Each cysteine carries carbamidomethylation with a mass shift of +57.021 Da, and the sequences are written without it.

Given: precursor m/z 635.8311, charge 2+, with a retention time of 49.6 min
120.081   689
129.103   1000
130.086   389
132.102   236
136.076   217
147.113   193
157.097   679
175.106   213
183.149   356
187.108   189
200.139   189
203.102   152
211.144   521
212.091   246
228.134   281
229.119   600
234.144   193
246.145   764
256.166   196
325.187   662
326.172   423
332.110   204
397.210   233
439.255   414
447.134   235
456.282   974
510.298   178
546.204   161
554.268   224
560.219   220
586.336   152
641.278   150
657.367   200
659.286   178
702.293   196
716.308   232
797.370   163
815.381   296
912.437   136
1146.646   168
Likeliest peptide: GVVDSEDLPLNL - 99%
Mods: none
Formula: C55H91N13O21
Ions assigned: a2 at 129.103 | y4 at 456.282 | y2 at 246.145 | b2 at 157.097 | int(PLN) at 325.187 | y2-NH3 at 229.119 | int(LP) at 211.144 | int(DLP) at 326.172 | y4-NH3 at 439.255 | int(LP-CO) at 183.149 | b8 at 815.381 | y2-H2O at 228.134 | y1 at 132.102 | int(DSED) at 447.134 | int(DSE) at 332.110 | b7 at 702.293 | b3 at 256.166 | b8-H2O at 797.370 | b9 at 912.437

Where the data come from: Organism of origin: Saccharomyces cerevisiae. Recorded for this sample: material: affinity-purified protein complexes from cell lysate; medium: YPD rich medium; time: grown to OD600 1.0; extract: anti-FLAG or IgG bead affinity purification, on-bead trypsin digest. Peptides were generated by digestion with trypsin. The spectra come from Q Exactive HF, and fragmentation was by HCD.